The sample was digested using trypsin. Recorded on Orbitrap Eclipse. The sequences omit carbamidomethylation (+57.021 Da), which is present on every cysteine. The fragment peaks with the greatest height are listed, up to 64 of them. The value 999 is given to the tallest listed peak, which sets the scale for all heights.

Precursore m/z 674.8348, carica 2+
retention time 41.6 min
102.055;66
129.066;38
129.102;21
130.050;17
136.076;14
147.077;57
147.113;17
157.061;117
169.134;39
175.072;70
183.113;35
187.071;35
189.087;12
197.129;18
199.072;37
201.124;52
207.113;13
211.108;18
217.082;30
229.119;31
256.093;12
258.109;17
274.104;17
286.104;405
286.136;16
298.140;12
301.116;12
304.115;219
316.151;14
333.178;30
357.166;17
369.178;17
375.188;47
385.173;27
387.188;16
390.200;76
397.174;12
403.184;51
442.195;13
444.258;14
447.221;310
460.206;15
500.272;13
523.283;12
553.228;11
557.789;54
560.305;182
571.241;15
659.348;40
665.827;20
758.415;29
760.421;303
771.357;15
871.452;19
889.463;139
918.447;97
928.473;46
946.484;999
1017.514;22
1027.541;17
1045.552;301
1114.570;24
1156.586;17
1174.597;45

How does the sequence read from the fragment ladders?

Neutral mass 1347.655 Da (precursor m/z 674.8348, 2+).

y series, reading in from the C-terminus, initial value water plus a proton (19.018):
y1 147.113: +128.095 = K
y? 333.178: +186.065 = possibly W, or A + D, or E + G (order not shown)
y? 390.200: +57.022 = G
y? 447.221: +57.021 = G
y? 560.305: +113.084 = L/I
y? 760.421: +200.116 = possibly L/I + S, or T + V (order not shown)
y? 889.463: +129.042 = E
y? 946.484: +57.021 = G
y? 1045.552: +99.068 = V
y? 1174.597: +129.045 = E
MH+ minus the last y ion: 174.07 = possibly S + S

b ions: N-terminus first, starting mass one proton (1.007):
b2 175.072: +174.065 = possibly S + S
b3 304.115: +129.043 = E
b4 403.184: +99.069 = V
b5 460.206: +57.022 = G

From these steps alone: [gap 174.065]EVGE[gap 200.116]LGG[gap 186.065]K. Mass does not tell L from I, so L stands for either.

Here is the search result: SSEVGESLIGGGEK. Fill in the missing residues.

The gap of 174.065 is SS, calculated 174.064.
The gap of 200.116 is SL, calculated 200.116.
The gap of 186.065 is GE, calculated 186.064.
Its calculated mass is 1347.652 Da, and the precursor gives 1347.655.

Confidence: high
Matched peaks: 147.113 (y1) | 333.178 (y3) | 390.200 (y4) | 447.221 (y5) | 560.305 (y6) | 760.421 (y8) | 889.463 (y9) | 946.484 (y10) | 1045.552 (y11) | 523.283 (y11^2) | 1174.597 (y12) | 175.072 (b2) | 304.115 (b3) | 403.184 (b4) | 460.206 (b5) | 129.102 (y1-H2O) | 316.151 (y3-NH3) | 871.452 (y9-H2O) | 928.473 (y10-H2O) | 1027.541 (y11-H2O) | 1156.586 (y12-H2O) | 157.061 (b2-H2O) | 286.104 (b3-H2O) | 385.173 (b4-H2O) | 442.195 (b5-H2O) | 571.241 (b6-H2O) | 771.357 (b8-H2O) | 147.077 (a2) | 375.188 (a4) | 665.827 (p-H2O^2) | 183.113 (SL-H2O internal) | 187.071 (GE internal) | 189.087 (SE-CO internal) | 199.072 (SE-H2O internal) | 201.124 (SL internal) | 211.108 (EV-H2O internal) | 217.082 (SE internal) | 229.119 (EV internal) | 256.093 (GES-H2O internal) | 274.104 (GES internal) | 301.116 (GGGE internal) | 387.188 (GESL internal) | 102.055 (E immonium)